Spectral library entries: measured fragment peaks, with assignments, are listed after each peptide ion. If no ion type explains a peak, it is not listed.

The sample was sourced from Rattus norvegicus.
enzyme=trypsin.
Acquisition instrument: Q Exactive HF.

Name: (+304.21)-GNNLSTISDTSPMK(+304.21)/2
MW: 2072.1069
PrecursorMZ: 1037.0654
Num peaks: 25
305.214 5 whole tag
362.236 2 b1
451.320 6 y1
590.322 3 b3
675.411 2 a4
679.413 14 y3
703.406 5 b4
766.445 5 y4
790.437 4 b5
867.493 6 y5
873.473 3 b6-H2O
891.485 5 b6
982.522 2 y6
986.558 2 b7-H2O
1004.570 5 b7
1069.552 8 y7
1091.603 1 b8
1182.637 2 y8
1206.628 6 b9
1283.685 2 y9
1307.676 2 b10
1370.715 3 y10
1376.693 2 b11-H2O
1394.708 4 b11
2073.124 100 parent
Reliability: highly likely

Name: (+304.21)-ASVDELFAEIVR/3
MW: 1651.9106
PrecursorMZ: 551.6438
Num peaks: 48
120.081 55 immonium F
158.092 3 y1-NH3
173.092 1 int(AE-CO)
175.119 19 y1
185.165 2 int(IV-CO)
191.118 5 int(FA-CO)
201.087 5 int(AE)
213.160 2 int(IV)
215.103 2 int(VD)
215.139 4 int(EL-CO)
217.082 2 int(DE-CO)
219.113 7 int(FA)
233.165 3 int(LF-CO)
243.134 2 int(EL)
245.077 11 int(DE)
257.161 7 y2-NH3
261.160 2 int(LF)
274.187 6 y2
305.214 3 whole tag
314.171 4 int(AEI)
348.155 9 int(FAE)
348.257 5 a1
370.245 3 y3-NH3
376.252 14 b1
387.271 13 y3
435.289 2 a2
445.273 6 b2-H2O
461.239 3 int(ELFA)
463.284 26 b2
498.304 2 y4-H2O
516.314 27 y4
534.357 5 a3
544.342 5 b3-H2O
562.352 22 b3
587.351 64 y5
677.379 62 b4
717.394 2 y6-NH3
734.419 92 y6
778.426 13 a5
788.411 2 b5-H2O
806.421 100 b5
847.503 16 y7
891.511 3 a6
901.493 1 b6-H2O
919.505 20 b6
958.534 2 y8-H2O
976.547 2 y8
1091.573 4 y9
Reliability: almost certain

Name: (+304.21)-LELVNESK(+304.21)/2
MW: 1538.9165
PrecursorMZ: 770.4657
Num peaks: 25
305.215 15 whole tag
390.304 8 a1
418.299 18 b1
451.320 16 y1
519.345 3 a2
538.352 15 y2
547.341 25 b2
632.431 4 a3
660.426 26 b3
667.395 9 y3
731.499 4 a4
759.494 22 b4
761.461 3 parent-H2O 2+
764.410 2 y4-NH3
781.438 25 y4
873.537 12 b5
880.508 14 y5
974.588 3 a6
993.591 10 y6
1002.582 13 b6
1071.603 2 b7-H2O
1089.614 5 b7
1104.626 2 y7-H2O
1122.635 11 y7
1539.926 100 parent
Reliability: almost certain